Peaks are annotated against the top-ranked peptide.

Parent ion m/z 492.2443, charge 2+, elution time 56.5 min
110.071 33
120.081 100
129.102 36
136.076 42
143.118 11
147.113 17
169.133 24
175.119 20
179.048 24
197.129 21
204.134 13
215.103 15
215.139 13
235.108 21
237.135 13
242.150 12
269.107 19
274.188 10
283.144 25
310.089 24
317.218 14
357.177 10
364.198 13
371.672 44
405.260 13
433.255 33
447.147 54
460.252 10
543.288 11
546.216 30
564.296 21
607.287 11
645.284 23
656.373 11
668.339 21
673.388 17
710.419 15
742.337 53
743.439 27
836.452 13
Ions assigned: 110.071 imm(H) | 179.048 y1 | 242.150 b3 | 310.089 y2 | 371.672 y6++ | 433.255 internal-PVVH | 447.147 y3 | 546.216 y4 | 564.296 internal-PVVHM | 645.284 y5 | 742.337 y6
Matches: {"AGIPVVHMC(+57.02)": "99%"}
PTMs: carbamidomethylation on C9
Formula: C42H70N12O11S2
Explained intensity: 37%
Bond coverage: 6 of 8
Cleavage: one end was not made by the enzyme
Order taken from the database: A1-I3

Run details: Proteins were subjected to digestion with trypsin. MS/MS on Orbitrap Exploris 480, fragmentation by HCD.